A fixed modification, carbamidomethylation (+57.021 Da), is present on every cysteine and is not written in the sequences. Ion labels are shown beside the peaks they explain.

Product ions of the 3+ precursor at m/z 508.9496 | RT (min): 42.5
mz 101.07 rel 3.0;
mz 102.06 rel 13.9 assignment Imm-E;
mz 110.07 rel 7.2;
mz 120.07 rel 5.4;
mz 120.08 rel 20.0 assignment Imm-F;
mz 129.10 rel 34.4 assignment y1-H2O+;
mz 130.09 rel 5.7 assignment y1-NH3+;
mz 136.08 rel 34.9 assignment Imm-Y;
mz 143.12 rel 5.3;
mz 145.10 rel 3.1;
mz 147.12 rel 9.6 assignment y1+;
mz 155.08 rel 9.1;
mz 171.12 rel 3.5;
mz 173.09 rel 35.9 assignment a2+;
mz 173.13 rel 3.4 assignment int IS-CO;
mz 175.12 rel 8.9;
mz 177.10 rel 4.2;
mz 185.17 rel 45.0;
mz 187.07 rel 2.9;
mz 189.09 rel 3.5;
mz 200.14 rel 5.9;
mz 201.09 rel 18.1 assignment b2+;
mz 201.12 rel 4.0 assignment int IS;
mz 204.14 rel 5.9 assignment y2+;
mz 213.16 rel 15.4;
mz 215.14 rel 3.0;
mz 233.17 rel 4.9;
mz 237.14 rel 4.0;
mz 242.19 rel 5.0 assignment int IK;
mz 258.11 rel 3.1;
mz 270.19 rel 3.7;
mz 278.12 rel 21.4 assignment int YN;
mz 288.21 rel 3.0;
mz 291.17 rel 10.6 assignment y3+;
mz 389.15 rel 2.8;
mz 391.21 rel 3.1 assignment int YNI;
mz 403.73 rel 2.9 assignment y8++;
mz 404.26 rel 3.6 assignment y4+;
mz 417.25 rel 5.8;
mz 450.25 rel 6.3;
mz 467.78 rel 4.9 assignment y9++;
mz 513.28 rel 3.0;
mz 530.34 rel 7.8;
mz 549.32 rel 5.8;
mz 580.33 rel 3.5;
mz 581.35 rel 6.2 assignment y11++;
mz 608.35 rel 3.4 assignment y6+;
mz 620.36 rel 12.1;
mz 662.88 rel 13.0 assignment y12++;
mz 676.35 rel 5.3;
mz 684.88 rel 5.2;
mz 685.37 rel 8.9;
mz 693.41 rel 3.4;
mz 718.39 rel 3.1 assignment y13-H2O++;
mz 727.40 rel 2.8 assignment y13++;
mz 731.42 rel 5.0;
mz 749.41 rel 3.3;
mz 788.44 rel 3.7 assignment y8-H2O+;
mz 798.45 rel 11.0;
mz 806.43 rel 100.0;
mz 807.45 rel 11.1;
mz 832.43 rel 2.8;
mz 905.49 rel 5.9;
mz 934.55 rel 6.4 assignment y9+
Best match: AEYNIKPTGFISGK
Est. probability: 0.99
Not ruled out: n/a
Modifications: none; Molecular formula: C70H109N17O21; Calculated monoisotopic mass: 1523.7984 Da; Precursor error: +18.7 ppm; Matched intensity: 44%; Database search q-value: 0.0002; Neutral mass: 1523.827 Da; Residues whose order the peaks leave open: N4-I5, P7-T8, G9-F10

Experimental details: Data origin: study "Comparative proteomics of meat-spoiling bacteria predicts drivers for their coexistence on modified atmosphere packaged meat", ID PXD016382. Recorded for this sample: material: bacterial cells; medium: meat simulation medium; time: exponential growth phase. enzyme=trypsin. Fragmentation by HCD; spectra measured on Q Exactive HF-X.